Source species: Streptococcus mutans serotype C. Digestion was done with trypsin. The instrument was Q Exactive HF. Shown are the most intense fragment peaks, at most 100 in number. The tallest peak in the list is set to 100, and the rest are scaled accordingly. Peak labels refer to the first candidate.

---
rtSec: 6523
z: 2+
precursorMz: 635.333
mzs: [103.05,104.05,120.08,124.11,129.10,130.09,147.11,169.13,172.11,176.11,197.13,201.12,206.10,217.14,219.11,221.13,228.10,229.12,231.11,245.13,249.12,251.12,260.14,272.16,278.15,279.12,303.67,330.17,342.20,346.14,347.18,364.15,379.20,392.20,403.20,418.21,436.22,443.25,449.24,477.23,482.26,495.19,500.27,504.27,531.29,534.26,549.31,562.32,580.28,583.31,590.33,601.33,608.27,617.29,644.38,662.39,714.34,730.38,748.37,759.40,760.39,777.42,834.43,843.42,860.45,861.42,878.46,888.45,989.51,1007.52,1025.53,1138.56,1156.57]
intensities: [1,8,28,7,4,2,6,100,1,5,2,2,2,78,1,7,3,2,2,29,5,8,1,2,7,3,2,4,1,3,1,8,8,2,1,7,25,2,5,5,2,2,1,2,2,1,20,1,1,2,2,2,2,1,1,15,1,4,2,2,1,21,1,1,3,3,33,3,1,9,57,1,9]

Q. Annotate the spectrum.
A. y_1 at 147.11, y_2 at 278.15, y_3 at 379.20, y_4 at 436.22, y_5 at 549.31, y_6 at 662.39, y_7 at 777.42, y_8 at 878.46, y_9 at 1025.53, y_10 at 1156.57, b_2 at 245.13, b_3 at 392.20, b_5 at 608.27, b_7 at 834.43, y_1-H2O at 129.10, y_1-NH3 at 130.09, y_2-H2O at 260.14, y_4-H2O at 418.21, y_5-H2O at 531.29, y_6-H2O at 644.38, y_7-H2O at 759.40, y_7-NH3 at 760.39, y_8-H2O at 860.45, y_9-H2O at 1007.52, y_9-H2O²⁺ at 504.27, y_10-H2O at 1138.56, a_2 at 217.14, a_5 at 580.28, int. DI-CO at 201.12, int. FT-CO at 221.13, int. DI at 229.12, int. FT-H2O at 231.11, int. FT at 249.12, int. MF-CO at 251.12, int. LGT at 272.16, int. MF at 279.12, int. TDI at 330.17, int. DIL at 342.20, int. FTD-H2O at 346.14, int. FTD at 364.15, int. LGTM at 403.20, int. TDIL at 443.25, int. FTDI at 477.23, int. MFTD at 495.19, M immonium at 104.05, F immonium at 120.08

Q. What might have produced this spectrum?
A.
#1 LMFTDILGTMK, 99%

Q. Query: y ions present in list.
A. y1, y2, y3, y4, y5, y6, y7, y8, y9 and y10.

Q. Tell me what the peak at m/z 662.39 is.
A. The peak at m/z 662.39 is the ion y_6, which here means the last 6 residues (ILGTMK), charge 1+.

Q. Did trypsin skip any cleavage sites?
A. Zero.

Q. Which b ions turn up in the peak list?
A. b2, b3, b5 and b7.